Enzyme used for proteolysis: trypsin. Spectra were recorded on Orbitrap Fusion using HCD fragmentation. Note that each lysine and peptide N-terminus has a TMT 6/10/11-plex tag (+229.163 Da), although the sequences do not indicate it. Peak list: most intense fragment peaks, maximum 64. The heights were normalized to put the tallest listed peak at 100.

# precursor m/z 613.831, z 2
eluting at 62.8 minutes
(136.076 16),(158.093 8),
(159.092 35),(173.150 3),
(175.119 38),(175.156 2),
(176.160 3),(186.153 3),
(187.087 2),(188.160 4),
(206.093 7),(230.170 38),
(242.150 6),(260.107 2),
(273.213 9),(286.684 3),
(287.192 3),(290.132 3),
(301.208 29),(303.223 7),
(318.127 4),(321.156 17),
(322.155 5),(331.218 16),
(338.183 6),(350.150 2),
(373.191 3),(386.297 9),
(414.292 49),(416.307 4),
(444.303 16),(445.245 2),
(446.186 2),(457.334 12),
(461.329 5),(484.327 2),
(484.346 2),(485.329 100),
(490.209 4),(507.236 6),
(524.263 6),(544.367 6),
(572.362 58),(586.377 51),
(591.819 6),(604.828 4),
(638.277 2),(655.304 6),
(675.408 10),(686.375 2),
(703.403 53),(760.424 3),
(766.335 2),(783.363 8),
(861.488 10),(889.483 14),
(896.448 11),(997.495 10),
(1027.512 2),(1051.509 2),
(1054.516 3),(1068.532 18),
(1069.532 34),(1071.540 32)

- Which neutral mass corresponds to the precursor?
  First m/z − 1.00728, then × 2: 1225.647 Da.

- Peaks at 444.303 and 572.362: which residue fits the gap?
  A gap of 128.059 fits glutamine (Q), residue mass 128.059.

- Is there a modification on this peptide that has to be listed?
  No, there is none to report.

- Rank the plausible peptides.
  1. TLQMWYR (prob. 99%)

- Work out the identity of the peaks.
  m/z 136.076: immonium Y
m/z 158.093: y1-NH3+
m/z 159.092: immonium W
m/z 175.119: y1+
m/z 230.170: whole tag
m/z 242.150: int LQ
m/z 260.107: int QM
m/z 290.132: int MW-CO
m/z 303.223: a1+
m/z 318.127: int MW
m/z 321.156: y2-NH3+
m/z 322.155: int WY-CO
m/z 331.218: b1+
m/z 338.183: y2+
m/z 350.150: int WY
m/z 373.191: int LQM
m/z 416.307: a2+
m/z 444.303: b2+
m/z 446.186: int QMW
m/z 507.236: y3-NH3+
m/z 524.263: y3+
m/z 544.367: a3+
m/z 572.362: b3+
m/z 604.828: parent-H2O++
m/z 638.277: y4-NH3+
m/z 655.304: y4+
m/z 675.408: a4+
m/z 686.375: b4-NH3+
m/z 703.403: b4+
m/z 766.335: y5-NH3+
m/z 783.363: y5+
m/z 861.488: a5+
m/z 889.483: b5+
m/z 896.448: y6+

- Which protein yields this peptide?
  Probable NADH dehydrogenase [ubiquinone] iron-sulfur protein 7, mitochondrial (ND-20, Q9VXK7), residues 214 to 220 (other genes whose proteins hold it: 2).